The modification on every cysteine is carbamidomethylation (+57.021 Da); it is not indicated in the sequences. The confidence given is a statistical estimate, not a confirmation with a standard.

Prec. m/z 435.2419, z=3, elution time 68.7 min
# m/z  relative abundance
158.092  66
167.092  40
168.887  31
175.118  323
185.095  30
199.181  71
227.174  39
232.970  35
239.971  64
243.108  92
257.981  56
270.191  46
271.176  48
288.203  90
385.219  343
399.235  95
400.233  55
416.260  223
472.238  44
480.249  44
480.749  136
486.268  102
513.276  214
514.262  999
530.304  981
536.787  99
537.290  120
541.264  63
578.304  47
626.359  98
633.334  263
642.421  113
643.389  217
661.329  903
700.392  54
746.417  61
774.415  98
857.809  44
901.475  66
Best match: RLDEFLNQLR (confident)
PTMs: none
Chemical formula: C57H94N18O17
Precursor mass error: -0.4 ppm
Cleavages seen: 8 of 9
Observed mass: 1302.704 Da
Order not shown by the fragments: R1-L2
What each peak is: y1-NH3 at 158.092, y1 at 175.118, internal NQ at 243.108, b2 at 270.191, y2-NH3 at 271.176, y2 at 288.203, b3 at 385.219, y3-NH3 at 399.235, y3 at 416.260, a4 at 486.268, y4-NH3 at 513.276, b4 at 514.262, y4 at 530.304, y5-NH3 at 626.359, a5 at 633.334, y5 at 643.389, b5 at 661.329, a6 at 746.417, b6 at 774.415

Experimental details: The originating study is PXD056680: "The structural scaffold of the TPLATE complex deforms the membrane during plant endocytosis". Organism(s): Arabidopsis thaliana. The sample was digested using trypsin.